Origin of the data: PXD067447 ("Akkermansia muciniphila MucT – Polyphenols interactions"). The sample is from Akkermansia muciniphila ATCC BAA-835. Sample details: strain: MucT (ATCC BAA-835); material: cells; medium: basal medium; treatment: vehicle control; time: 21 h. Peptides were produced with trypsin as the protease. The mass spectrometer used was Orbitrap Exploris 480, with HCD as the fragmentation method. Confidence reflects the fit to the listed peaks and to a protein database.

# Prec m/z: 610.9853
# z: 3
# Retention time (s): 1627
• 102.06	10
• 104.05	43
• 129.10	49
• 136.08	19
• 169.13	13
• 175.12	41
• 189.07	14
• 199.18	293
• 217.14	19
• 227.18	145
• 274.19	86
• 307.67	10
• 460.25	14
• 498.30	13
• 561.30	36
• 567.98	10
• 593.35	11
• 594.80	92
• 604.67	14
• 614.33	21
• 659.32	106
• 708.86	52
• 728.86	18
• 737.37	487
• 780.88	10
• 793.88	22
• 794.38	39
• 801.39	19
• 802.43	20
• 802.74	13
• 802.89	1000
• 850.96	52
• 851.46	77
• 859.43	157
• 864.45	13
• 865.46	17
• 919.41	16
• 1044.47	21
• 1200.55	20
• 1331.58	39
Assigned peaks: 802.89 y14^2, 737.37 y13^2, 199.18 a2, 859.43 y15^2, 227.18 b2, 659.32 y11^2, 594.80 y10^2, 274.19 y2, 708.86 y12^2, 104.05 immonium M, 175.12 y1, 794.38 y14-NH3^2, 561.30 y5, 793.88 y14-H2O^2, 728.86 y13-NH3^2, 919.41 y8, 460.25 y4, 189.07 int(MG), 102.06 immonium E
Suggested sequence: LLMGVELRDNETGEVR
Conf.: very high, 99%
Formula: C76H131N23O27S
Precursor error: +1.9 ppm
Matched intensity: 85%
Bonds covered: 11 of 15
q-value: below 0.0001